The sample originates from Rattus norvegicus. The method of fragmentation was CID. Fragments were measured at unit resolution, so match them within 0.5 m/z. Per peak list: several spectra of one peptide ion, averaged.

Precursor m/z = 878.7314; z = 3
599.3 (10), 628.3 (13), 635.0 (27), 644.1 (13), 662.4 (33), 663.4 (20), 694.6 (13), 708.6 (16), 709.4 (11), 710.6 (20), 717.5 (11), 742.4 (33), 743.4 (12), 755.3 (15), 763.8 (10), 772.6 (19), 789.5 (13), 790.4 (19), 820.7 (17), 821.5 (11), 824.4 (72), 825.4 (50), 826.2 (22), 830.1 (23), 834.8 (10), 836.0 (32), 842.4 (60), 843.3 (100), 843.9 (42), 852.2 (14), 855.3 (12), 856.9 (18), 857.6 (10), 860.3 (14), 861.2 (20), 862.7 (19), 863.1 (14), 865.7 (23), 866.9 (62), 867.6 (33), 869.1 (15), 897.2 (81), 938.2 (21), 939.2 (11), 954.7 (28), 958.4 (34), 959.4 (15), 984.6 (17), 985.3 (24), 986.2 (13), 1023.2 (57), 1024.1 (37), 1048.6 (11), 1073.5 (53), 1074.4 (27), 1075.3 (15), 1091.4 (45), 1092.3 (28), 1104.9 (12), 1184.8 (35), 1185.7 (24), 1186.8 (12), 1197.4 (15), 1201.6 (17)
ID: EHWHHDPFEAFKDSEGYIYAR - 99%
Modifications: none; Molecular formula: C122H160N32O35; Monoisotopic mass: 2633.1724 Da; Bonds covered: 12 of 20; Protein: Aminoacylase-1A (Acy1a, Q6AYS7)
Matched peaks:
| m/z | ion |
|---|---|
| 742.4 | y6+ |
| 958.4 | y8+ |
| 1073.5 | y9+ |
| 1201.6 | y10+ |
| 710.6 | y12++ |
| 897.2 | y15++ |
| 954.7 | y16++ |
| 1023.2 | y17++ |
| 1091.4 | y18++ |
| 1184.8 | y19++ |
| 836.0 | y20+++ |
| 842.4 | b6+ |
| 644.1 | b10++ |
| 717.5 | b11++ |
| 743.4 | y6+ iso1 |
| 959.4 | y8+ iso1 |
| 1074.4 | y9+ iso1 |